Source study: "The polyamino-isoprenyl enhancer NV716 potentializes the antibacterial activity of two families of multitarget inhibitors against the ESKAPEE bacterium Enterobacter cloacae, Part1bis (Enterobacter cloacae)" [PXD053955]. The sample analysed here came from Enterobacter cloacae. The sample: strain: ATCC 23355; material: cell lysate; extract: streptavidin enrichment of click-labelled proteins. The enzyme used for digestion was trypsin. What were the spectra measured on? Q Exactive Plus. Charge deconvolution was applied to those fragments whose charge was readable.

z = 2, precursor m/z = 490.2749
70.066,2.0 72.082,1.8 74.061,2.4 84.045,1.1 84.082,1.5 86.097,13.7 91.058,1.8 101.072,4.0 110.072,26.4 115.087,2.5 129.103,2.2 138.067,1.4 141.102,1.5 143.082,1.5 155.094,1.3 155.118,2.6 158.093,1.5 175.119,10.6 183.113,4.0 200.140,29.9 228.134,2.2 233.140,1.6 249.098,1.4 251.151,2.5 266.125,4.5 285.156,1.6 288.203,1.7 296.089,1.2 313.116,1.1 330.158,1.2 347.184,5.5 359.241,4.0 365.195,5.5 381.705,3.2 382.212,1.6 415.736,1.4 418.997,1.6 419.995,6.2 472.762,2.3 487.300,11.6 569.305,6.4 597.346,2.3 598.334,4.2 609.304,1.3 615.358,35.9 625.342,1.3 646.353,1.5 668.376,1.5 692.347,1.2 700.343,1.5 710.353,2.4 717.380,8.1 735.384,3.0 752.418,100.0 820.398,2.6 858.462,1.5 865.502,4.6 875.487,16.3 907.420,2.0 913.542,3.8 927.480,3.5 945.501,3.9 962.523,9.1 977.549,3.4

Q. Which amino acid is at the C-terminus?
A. That is arginine (R).

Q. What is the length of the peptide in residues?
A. Length: 8 residues.

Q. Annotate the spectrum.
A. [(175.12, "y1"), (288.20, "y2"), (359.24, "y3"), (487.30, "y4"), (615.36, "y5"), (752.42, "y6"), (865.50, "y7"), (228.13, "b2"), (365.20, "b3"), (692.35, "b6"), (158.09, "y1-NH3"), (598.33, "y5-NH3"), (735.38, "y6-NH3"), (347.18, "b3-H2O"), (200.14, "a2"), (251.15, "internal IH"), (266.13, "internal HQ"), (84.05, "immonium Q-NH3"), (86.10, "immonium L/I"), (101.07, "immonium Q"), (110.07, "immonium H")]

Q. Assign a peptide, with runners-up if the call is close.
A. NIHQQALR (confidence 0.99)

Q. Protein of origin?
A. Dihydroorotase (pyrC, A0ABD0BKY9), residues 229 to 236.

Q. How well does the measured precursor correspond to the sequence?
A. Calculated m/z 490.2752 implies an error of -0.7 ppm.

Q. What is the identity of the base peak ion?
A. The peak at m/z 752.418 is the ion y6, which here means the last 6 residues (HQQALR), charge 1+.

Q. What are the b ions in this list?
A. b2, b3 and b6.